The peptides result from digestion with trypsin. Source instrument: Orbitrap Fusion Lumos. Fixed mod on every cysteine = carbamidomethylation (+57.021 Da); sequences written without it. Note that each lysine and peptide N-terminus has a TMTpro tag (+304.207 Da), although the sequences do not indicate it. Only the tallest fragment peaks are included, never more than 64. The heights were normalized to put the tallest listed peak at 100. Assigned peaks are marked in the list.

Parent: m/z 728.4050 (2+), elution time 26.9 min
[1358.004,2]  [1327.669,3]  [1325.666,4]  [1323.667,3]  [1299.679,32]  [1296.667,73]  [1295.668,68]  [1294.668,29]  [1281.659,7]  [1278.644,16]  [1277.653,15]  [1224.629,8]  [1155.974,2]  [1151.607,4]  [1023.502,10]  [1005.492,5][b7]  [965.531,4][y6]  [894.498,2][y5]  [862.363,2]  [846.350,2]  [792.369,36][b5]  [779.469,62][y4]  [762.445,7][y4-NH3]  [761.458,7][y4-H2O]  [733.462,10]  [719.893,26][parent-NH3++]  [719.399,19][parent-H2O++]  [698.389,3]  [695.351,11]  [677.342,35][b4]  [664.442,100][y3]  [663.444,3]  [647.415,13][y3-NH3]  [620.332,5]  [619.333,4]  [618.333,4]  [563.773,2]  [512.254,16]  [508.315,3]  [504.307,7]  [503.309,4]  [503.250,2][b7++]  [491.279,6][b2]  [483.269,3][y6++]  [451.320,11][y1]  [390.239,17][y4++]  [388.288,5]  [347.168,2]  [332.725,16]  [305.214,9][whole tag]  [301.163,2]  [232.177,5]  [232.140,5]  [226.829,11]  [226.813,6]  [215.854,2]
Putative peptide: GEADN(deam)GRK
Assignment confidence: 99%
Formula: C48[13C]14H104N14[15N]4O21 | Calculated monoisotopic mass: 1454.7975 Da | Error: -1.4 ppm | Matched intensity: 47% | Bond coverage: 5 of 7 | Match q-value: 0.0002 | Precursor neutral mass: 1454.795 Da | Order taken from the database: G1-E2, G6-R7